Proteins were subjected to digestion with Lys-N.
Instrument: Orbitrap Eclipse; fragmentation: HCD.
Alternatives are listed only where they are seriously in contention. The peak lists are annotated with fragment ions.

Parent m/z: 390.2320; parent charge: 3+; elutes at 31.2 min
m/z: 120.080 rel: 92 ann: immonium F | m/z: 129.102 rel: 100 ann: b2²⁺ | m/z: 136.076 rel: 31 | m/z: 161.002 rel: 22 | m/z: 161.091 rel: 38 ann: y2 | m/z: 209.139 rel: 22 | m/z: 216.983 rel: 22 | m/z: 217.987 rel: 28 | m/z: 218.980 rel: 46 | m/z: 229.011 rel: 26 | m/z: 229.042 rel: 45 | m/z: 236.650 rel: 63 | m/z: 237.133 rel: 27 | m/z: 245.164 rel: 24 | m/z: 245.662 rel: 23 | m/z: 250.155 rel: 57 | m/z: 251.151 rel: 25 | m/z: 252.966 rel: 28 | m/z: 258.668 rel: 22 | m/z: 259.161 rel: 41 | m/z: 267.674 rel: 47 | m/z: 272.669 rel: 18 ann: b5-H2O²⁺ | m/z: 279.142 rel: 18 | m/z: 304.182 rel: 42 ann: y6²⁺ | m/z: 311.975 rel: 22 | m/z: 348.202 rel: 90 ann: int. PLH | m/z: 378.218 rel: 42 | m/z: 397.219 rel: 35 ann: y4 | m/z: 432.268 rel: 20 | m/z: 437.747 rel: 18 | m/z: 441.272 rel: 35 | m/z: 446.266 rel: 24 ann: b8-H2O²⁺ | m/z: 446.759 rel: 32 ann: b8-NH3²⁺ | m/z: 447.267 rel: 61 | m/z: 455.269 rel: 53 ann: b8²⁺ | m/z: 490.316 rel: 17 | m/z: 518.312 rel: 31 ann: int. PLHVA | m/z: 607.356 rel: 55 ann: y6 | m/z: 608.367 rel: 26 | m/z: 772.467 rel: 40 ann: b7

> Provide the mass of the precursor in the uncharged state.
Neutral mass = 3 × (m/z − 1.00728) = 1167.674 Da.

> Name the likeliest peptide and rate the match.
KKGFTPLHVAA (99%)

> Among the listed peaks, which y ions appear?
y2, y4 and y6.

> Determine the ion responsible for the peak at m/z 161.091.
m/z 161.091 is labelled y2, which refers to the last 2 residues (AA), charge 1+.

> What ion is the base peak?
The peak at m/z 129.102 belongs to b2²⁺, i.e. the first 2 residues (KK), charge 2+.

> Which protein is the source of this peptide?
Ankyrin-1 (ANK1, P16157), residues 534 to 544; the same sequence is also encoded elsewhere (other genes: 2).